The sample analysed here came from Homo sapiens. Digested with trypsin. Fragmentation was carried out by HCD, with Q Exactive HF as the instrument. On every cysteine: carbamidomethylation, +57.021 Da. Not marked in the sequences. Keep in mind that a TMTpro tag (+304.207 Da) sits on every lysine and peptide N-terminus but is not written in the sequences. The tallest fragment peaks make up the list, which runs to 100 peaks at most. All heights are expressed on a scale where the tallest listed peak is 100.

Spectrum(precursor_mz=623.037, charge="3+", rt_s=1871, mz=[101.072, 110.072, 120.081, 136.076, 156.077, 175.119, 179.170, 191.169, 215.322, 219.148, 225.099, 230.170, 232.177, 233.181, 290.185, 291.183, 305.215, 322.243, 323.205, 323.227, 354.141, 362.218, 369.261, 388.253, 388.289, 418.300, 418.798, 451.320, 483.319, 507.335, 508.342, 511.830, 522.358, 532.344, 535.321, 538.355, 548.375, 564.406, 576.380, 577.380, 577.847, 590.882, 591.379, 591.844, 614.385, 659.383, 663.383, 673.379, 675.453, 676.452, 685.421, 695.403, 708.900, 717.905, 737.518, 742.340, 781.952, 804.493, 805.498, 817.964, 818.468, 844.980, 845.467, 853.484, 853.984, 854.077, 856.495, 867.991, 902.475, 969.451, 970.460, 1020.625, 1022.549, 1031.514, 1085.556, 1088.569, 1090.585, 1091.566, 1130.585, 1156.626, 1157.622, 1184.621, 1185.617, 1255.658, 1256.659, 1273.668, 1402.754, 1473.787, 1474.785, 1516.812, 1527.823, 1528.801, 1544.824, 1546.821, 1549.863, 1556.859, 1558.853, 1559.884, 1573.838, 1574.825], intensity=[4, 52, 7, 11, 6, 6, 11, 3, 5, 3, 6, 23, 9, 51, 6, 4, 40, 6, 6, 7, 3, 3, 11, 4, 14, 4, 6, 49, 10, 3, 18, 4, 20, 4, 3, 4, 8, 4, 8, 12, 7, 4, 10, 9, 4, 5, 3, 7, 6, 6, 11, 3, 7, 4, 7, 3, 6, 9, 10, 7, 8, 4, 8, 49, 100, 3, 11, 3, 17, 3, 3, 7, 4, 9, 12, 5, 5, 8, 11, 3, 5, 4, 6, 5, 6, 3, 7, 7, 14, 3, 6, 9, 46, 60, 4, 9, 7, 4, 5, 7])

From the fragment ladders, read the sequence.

For the precursor at m/z 623.037 in charge state 3+, the neutral mass is 1866.089 Da.

y ions, from the C-terminus, starting at water plus a proton (19.018):
y1 451.320: +432.302 = K(+304.21)
y2 522.358: +71.038 = A
y3 685.421: +163.063 = Y
y5 902.475: +217.054 = possibly C(+57.02) + G
y6 1031.514: +129.039 = E
y7 1130.585: +99.071 = V
What is left from the last y ion to MH+: 736.51 = K(+304.21) with the terminal +304.21

From these steps alone: KVE<217.054>YAK.

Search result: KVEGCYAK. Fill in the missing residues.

Gap 217.054 -> GC(cam) (217.052)
Its calculated mass is 1866.085 Da, and the precursor gives 1866.089.

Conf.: almost certain, 99%
Peaks accounted for: 451.320 y1, 522.358 y2, 685.421 y3, 902.475 y5, 1031.514 y6, 1130.585 y7, 737.518 b1, 369.261 b1^2, 418.798 b2^2, 483.319 b3^2, 511.830 b4^2, 591.844 b5^2, 673.379 b6^2, 708.900 b7^2, 136.076 imm. Y, 305.215 intact tag